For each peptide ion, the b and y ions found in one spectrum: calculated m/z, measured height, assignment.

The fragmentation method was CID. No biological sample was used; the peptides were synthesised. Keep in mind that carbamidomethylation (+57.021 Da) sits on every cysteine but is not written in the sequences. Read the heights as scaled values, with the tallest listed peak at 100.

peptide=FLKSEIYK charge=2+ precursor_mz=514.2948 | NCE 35
<peak mz="147.1128" i="1"/> [y1],
<peak mz="261.1598" i="11"/> [b2],
<peak mz="310.1761" i="9"/> [y2],
<peak mz="384.2185" i="25"/> [y6²⁺],
<peak mz="389.2547" i="2"/> [b3],
<peak mz="423.2602" i="10"/> [y3],
<peak mz="440.7606" i="19"/> [y7²⁺],
<peak mz="476.2867" i="2"/> [b4],
<peak mz="552.3028" i="4"/> [y4],
<peak mz="605.3293" i="6"/> [b5],
<peak mz="639.3348" i="55"/> [y5],
<peak mz="718.4134" i="10"/> [b6],
<peak mz="767.4298" i="100"/> [y6],
<peak mz="880.5139" i="7"/> [y7],
<peak mz="881.4767" i="16"/> [b7]

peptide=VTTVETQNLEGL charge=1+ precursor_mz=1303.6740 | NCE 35
<peak mz="431.2500" i="2"/> [y4],
<peak mz="530.2820" i="5"/> [b5],
<peak mz="631.3297" i="3"/> [b6],
<peak mz="673.3515" i="11"/> [y6],
<peak mz="759.3883" i="16"/> [b7],
<peak mz="774.3992" i="18"/> [y7],
<peak mz="873.4312" i="24"/> [b8],
<peak mz="903.4418" i="14"/> [y8],
<peak mz="986.5153" i="100"/> [b9],
<peak mz="1002.5102" i="10"/> [y9],
<peak mz="1103.5579" i="10"/> [y10],
<peak mz="1115.5579" i="98"/> [b10],
<peak mz="1172.5793" i="42"/> [b11],
<peak mz="1204.6056" i="2"/> [y11]

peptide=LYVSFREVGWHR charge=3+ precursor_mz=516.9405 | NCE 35
<peak mz="249.6322" i="22"/> [y3²⁺],
<peak mz="277.1547" i="17"/> [b2],
<peak mz="278.1429" i="2"/> [y4²⁺],
<peak mz="327.6772" i="2"/> [y5²⁺],
<peak mz="376.2231" i="2"/> [b3],
<peak mz="470.2490" i="1"/> [y7²⁺],
<peak mz="498.2572" i="4"/> [y3],
<peak mz="543.7832" i="5"/> [y8²⁺],
<peak mz="555.2786" i="5"/> [y4],
<peak mz="587.2993" i="28"/> [y9²⁺],
<peak mz="636.8334" i="100"/> [y10²⁺],
<peak mz="718.3651" i="13"/> [y11²⁺],
<peak mz="895.4672" i="1"/> [b7]

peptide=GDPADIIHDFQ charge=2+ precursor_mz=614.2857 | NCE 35
<peak mz="294.1448" i="1"/> [y2],
<peak mz="341.1456" i="2"/> [b4],
<peak mz="456.1725" i="3"/> [b5],
<peak mz="467.7169" i="2"/> [b9²⁺],
<peak mz="528.2615" i="100"/> [y9²⁺],
<peak mz="541.2511" i="4"/> [b10²⁺],
<peak mz="546.2307" i="13"/> [y4],
<peak mz="569.2566" i="10"/> [b6],
<peak mz="585.7749" i="3"/> [y10²⁺],
<peak mz="659.3148" i="9"/> [y5],
<peak mz="682.3406" i="6"/> [b7],
<peak mz="772.3988" i="5"/> [y6],
<peak mz="819.3995" i="5"/> [b8],
<peak mz="887.4258" i="6"/> [y7],
<peak mz="934.4265" i="2"/> [b9],
<peak mz="958.4629" i="2"/> [y8],
<peak mz="1055.5156" i="2"/> [y9],
<peak mz="1081.4949" i="15"/> [b10]

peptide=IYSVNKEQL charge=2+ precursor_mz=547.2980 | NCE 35
<peak mz="260.1605" i="3"/> [y2],
<peak mz="277.1547" i="33"/> [b2],
<peak mz="364.1867" i="7"/> [b3],
<peak mz="389.2031" i="2"/> [y3],
<peak mz="409.2243" i="3"/> [y7²⁺],
<peak mz="417.7214" i="3"/> [b7²⁺],
<peak mz="463.2551" i="4"/> [b4],
<peak mz="481.7507" i="83"/> [b8²⁺],
<peak mz="490.7560" i="9"/> [y8²⁺],
<peak mz="517.2980" i="5"/> [y4],
<peak mz="577.2980" i="3"/> [b5],
<peak mz="631.3409" i="20"/> [y5],
<peak mz="705.3930" i="3"/> [b6],
<peak mz="730.4094" i="11"/> [y6],
<peak mz="817.4414" i="100"/> [y7],
<peak mz="834.4356" i="12"/> [b7],
<peak mz="962.4942" i="9"/> [b8],
<peak mz="980.5048" i="5"/> [y8]

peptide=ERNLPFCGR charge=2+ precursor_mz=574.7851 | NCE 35
<peak mz="175.1190" i="5"/> [y1],
<peak mz="286.1510" i="8"/> [b2],
<peak mz="318.6497" i="5"/> [y5²⁺],
<peak mz="375.1918" i="11"/> [y6²⁺],
<peak mz="392.1711" i="5"/> [y3],
<peak mz="400.1939" i="8"/> [b3],
<peak mz="459.2185" i="8"/> [b7²⁺],
<peak mz="487.7293" i="8"/> [b8²⁺],
<peak mz="510.2638" i="100"/> [y8²⁺],
<peak mz="513.2780" i="14"/> [b4],
<peak mz="539.2395" i="19"/> [y4],
<peak mz="610.3307" i="3"/> [b5],
<peak mz="636.2922" i="32"/> [y5],
<peak mz="749.3763" i="8"/> [y6],
<peak mz="757.3992" i="8"/> [b6],
<peak mz="863.4193" i="14"/> [y7],
<peak mz="917.4298" i="5"/> [b7],
<peak mz="974.4512" i="11"/> [b8],
<peak mz="1019.5203" i="8"/> [y8]

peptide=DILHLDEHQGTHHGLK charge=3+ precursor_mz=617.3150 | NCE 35
<peak mz="227.6423" i="1"/> [y4²⁺],
<peak mz="229.1183" i="11"/> [b2],
<peak mz="260.1969" i="2"/> [y2],
<peak mz="317.2183" i="5"/> [y3],
<peak mz="342.2024" i="4"/> [b3],
<peak mz="375.2063" i="2"/> [y7²⁺],
<peak mz="418.7111" i="2"/> [b7²⁺],
<peak mz="439.2356" i="7"/> [y8²⁺],
<peak mz="454.2773" i="8"/> [y4],
<peak mz="479.2613" i="26"/> [b4],
<peak mz="487.2405" i="11"/> [b8²⁺],
<peak mz="507.7650" i="21"/> [y9²⁺],
<peak mz="551.2698" i="26"/> [b9²⁺],
<peak mz="572.2863" i="42"/> [y10²⁺],
<peak mz="579.7805" i="33"/> [b10²⁺],
<peak mz="591.3362" i="8"/> [y5],
<peak mz="592.3453" i="27"/> [b5],
<peak mz="629.7998" i="35"/> [y11²⁺],
<peak mz="686.3419" i="78"/> [y12²⁺],
<peak mz="692.3839" i="5"/> [y6],
<peak mz="698.8339" i="7"/> [b12²⁺],
<peak mz="707.3723" i="43"/> [b6],
<peak mz="749.4053" i="29"/> [y7],
<peak mz="754.8713" i="100"/> [y13²⁺],
<peak mz="767.3633" i="13"/> [b13²⁺],
<peak mz="795.8740" i="11"/> [b14²⁺],
<peak mz="811.4133" i="67"/> [y14²⁺],
<peak mz="836.4149" i="12"/> [b7],
<peak mz="852.4161" i="44"/> [b15²⁺],
<peak mz="877.4639" i="11"/> [y8],
<peak mz="973.4738" i="11"/> [b8],
<peak mz="1014.5228" i="2"/> [y9],
<peak mz="1143.5654" i="4"/> [y10],
<peak mz="1258.5923" i="3"/> [y11],
<peak mz="1259.6014" i="2"/> [b11]

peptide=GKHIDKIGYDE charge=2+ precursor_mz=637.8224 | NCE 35
<peak mz="186.1237" i="2"/> [b2],
<peak mz="263.0874" i="3"/> [y2],
<peak mz="323.1826" i="3"/> [b3],
<peak mz="425.2507" i="1"/> [b8²⁺],
<peak mz="436.2667" i="10"/> [b4],
<peak mz="476.7347" i="2"/> [y8²⁺],
<peak mz="483.1722" i="4"/> [y4],
<peak mz="506.7823" i="16"/> [b9²⁺],
<peak mz="545.2642" i="100"/> [y9²⁺],
<peak mz="551.2936" i="10"/> [b5],
<peak mz="564.2958" i="47"/> [b10²⁺],
<peak mz="596.2562" i="7"/> [y5],
<peak mz="609.3117" i="3"/> [y10²⁺],
<peak mz="679.3886" i="3"/> [b6],
<peak mz="724.3512" i="15"/> [y6],
<peak mz="792.4727" i="10"/> [b7],
<peak mz="839.3781" i="24"/> [y7],
<peak mz="849.4941" i="2"/> [b8],
<peak mz="952.4622" i="26"/> [y8],
<peak mz="1012.5574" i="5"/> [b9],
<peak mz="1089.5211" i="18"/> [y9]

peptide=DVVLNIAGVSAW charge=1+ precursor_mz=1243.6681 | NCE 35
<peak mz="541.2980" i="1"/> [b5],
<peak mz="590.2933" i="1"/> [y6],
<peak mz="654.3821" i="7"/> [b6],
<peak mz="703.3774" i="3"/> [y7],
<peak mz="725.4192" i="7"/> [b7],
<peak mz="782.4407" i="8"/> [b8],
<peak mz="817.4203" i="6"/> [y8],
<peak mz="881.5091" i="100"/> [b9],
<peak mz="930.5043" i="2"/> [y9],
<peak mz="968.5411" i="27"/> [b10],
<peak mz="1029.5728" i="3"/> [y10],
<peak mz="1039.5782" i="36"/> [b11],
<peak mz="1128.6411" i="2"/> [y11]